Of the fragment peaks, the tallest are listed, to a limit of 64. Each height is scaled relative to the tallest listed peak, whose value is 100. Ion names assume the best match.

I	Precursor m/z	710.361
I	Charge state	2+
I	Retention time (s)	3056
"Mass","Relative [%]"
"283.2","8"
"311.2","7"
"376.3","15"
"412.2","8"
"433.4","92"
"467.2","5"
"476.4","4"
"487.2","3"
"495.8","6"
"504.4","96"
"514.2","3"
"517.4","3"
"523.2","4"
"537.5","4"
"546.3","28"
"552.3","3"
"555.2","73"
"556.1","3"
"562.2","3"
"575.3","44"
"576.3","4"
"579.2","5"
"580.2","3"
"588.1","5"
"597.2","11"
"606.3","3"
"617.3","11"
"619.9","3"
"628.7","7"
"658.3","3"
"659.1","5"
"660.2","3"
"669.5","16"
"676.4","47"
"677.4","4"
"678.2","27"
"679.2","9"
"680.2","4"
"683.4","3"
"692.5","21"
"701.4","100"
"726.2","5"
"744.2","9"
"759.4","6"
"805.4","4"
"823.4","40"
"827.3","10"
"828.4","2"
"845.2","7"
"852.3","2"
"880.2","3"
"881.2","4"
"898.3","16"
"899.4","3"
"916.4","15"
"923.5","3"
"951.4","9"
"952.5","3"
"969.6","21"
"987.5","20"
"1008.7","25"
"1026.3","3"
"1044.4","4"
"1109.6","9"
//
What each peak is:
283.2 a2
311.2 b2
376.3 y1
412.2 b3
433.4 y2
476.4 y7++
487.2 y3-NH3
504.4 y3
546.3 y9-H2O++
555.2 y9++
575.3 y4
576.3 y4 M+1
579.2 b5-H2O
597.2 b5
676.4 y5
677.4 y5 M+1
701.4 p-H2O++
726.2 b6-H2O
744.2 b6
805.4 y6-H2O
823.4 y6
827.3 b7-H2O
845.2 b7
898.3 b8-H2O
916.4 b8
951.4 y7
952.5 y7 M+1
969.6 b9-H2O
987.5 b9
1008.7 y8
1026.3 b10-H2O
1044.4 b10
1109.6 y9
Assignment: YFTGQM(+15.99)TAAGK(+229.16)
Reliability: 99%
Lower-ranked matches: none close
Chemical formula: C60[13C]4H99N14[15N]O19S | Monoisotopic mass: 1418.7067 Da | Bonds covered: 9 of 10 | Taxon: Paratrimastix pyriformis | Residues the ladder does not order: Y1-F2

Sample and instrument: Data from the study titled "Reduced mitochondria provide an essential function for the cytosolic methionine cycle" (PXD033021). The specimen is from Paratrimastix pyriformis. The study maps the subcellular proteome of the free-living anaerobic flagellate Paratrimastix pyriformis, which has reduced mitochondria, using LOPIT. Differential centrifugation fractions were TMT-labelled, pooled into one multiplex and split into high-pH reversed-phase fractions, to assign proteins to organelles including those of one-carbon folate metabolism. Experimental condition: material: cells; tmt channels: differential centrifugation subcellular fractions (LOPIT). The digesting enzyme was trypsin. The peptide ions were fragmented by CID; the mass spectrometer was Orbitrap Fusion. Fragments were measured at unit resolution, so match them within 0.5 m/z.